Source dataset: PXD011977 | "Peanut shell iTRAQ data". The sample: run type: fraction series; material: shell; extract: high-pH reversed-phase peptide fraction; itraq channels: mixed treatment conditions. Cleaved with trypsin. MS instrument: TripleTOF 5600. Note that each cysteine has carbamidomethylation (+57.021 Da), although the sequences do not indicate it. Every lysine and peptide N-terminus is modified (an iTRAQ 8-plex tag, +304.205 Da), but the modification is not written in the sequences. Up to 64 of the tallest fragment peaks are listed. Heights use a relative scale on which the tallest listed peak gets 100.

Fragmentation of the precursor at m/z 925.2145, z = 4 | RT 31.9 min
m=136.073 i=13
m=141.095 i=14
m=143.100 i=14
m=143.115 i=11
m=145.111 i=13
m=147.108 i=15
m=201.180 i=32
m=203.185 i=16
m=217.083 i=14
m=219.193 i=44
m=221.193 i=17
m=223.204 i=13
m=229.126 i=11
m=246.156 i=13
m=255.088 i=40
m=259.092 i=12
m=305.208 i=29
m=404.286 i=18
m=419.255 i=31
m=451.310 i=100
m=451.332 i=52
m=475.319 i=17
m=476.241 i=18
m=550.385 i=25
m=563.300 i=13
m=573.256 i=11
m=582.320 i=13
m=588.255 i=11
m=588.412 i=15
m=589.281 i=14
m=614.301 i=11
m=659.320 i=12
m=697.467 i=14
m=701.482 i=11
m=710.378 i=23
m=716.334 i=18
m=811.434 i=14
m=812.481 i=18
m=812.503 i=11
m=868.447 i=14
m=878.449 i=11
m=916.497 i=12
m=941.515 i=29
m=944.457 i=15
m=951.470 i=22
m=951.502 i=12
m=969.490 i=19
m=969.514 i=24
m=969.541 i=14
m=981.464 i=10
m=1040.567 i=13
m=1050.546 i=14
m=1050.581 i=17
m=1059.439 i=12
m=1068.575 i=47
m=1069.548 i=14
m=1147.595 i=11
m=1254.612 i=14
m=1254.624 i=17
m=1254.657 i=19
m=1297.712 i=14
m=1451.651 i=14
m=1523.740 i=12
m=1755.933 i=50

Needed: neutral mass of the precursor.
Neutral mass = 4 × (m/z − 1.00728) = 3696.829 Da.

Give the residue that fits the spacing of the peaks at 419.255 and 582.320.
The interval measures 163.065 and matches tyrosine (Y), residue mass 163.063.

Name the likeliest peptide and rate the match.
NYQTGTVGESEAVQSSPPTYEQVEDFVK (99%)

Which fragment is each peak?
[(451.310, "y1"), (550.385, "y2"), (697.467, "y3"), (812.481, "y4"), (941.515, "y5"), (1297.712, "y8"), (1755.933, "y12"), (878.449, "y12 2+"), (419.255, "b1"), (582.320, "b2"), (710.378, "b3"), (811.434, "b4"), (868.447, "b5"), (969.490, "b6"), (1068.575, "b7"), (1254.624, "b9"), (951.470, "b6-H2O"), (1050.546, "b7-H2O"), (1523.740, "b12-H2O"), (1040.567, "a7"), (217.083, "internal ES"), (136.073, "immonium Y")]

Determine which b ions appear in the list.
b1, b2, b3, b4, b5, b6, b7 and b9.